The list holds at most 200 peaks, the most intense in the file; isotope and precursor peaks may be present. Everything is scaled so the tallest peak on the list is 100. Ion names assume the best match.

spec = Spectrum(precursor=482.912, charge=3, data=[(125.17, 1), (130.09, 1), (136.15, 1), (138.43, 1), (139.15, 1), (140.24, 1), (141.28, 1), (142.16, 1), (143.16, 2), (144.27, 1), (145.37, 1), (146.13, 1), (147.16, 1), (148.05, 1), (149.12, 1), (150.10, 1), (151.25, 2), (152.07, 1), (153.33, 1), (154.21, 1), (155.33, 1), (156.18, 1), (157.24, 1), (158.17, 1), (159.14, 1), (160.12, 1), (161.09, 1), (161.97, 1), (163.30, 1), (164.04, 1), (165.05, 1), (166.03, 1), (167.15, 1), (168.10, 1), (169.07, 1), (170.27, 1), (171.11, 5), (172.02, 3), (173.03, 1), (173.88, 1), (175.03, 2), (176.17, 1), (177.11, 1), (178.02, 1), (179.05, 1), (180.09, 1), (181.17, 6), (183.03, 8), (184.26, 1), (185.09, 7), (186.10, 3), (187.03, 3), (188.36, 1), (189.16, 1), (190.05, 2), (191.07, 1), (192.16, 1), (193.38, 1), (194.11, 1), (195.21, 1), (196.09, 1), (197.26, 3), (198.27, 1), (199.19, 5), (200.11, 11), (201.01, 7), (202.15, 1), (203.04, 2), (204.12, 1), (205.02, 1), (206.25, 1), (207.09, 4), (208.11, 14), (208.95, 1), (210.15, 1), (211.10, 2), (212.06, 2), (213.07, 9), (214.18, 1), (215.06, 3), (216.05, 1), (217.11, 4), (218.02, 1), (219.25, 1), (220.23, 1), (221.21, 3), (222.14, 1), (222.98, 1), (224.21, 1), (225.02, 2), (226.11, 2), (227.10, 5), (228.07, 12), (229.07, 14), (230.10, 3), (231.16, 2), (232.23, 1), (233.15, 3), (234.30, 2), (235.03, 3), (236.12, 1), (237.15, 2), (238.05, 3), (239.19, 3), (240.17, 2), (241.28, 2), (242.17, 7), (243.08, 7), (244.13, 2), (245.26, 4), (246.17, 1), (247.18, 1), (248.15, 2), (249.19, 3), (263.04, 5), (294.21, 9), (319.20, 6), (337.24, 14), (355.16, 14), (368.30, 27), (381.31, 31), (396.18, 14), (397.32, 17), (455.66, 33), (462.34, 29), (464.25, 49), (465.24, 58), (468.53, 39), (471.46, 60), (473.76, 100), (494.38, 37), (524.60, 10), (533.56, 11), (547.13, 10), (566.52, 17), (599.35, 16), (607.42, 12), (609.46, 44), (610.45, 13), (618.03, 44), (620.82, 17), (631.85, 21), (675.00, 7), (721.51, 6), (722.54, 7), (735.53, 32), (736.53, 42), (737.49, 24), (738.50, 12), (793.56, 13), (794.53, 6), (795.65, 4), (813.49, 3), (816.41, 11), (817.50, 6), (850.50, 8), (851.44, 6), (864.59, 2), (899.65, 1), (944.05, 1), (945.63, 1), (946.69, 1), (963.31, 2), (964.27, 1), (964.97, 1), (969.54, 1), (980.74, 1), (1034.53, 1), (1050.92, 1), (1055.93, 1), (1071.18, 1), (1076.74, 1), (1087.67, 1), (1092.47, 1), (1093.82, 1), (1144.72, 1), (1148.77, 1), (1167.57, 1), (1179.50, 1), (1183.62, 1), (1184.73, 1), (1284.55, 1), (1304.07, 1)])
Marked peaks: 151.25 [y(1) +K[+4.0251]], 208.11 [y(2) +G], 337.24 [y(3) +E], 618.03 [y(10)^2], 213.07 [b(2) +VL], 294.21 [b(5)^2 +YPN], 816.41 [b(7) +DN], 319.20 [y(3)-H2O], 547.13 [b(9)-H2O^2], 185.09 [a(2)], 817.50 [b(7)+i]
Peptide candidates:
* VLYPNDNFFEGK[+4.0251] (highly likely)
PTMs: a SILAC label on K12; Elemental formula: C68H91[2H]4N15O20; Calculated monoisotopic mass: 1445.7129 Da; Bond coverage: 6 of 11; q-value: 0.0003; Neutral mass: 1445.714 Da

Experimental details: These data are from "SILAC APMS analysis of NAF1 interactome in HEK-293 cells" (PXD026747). Sample organism: Homo sapiens. The sample: strain: Flp-In T-REx 293; material: cells; time: 3 h induction. Enzymatic digestion was performed using trypsin. The data come from LTQ Orbitrap Elite. The fragment scans are low resolution (about ±0.5 m/z).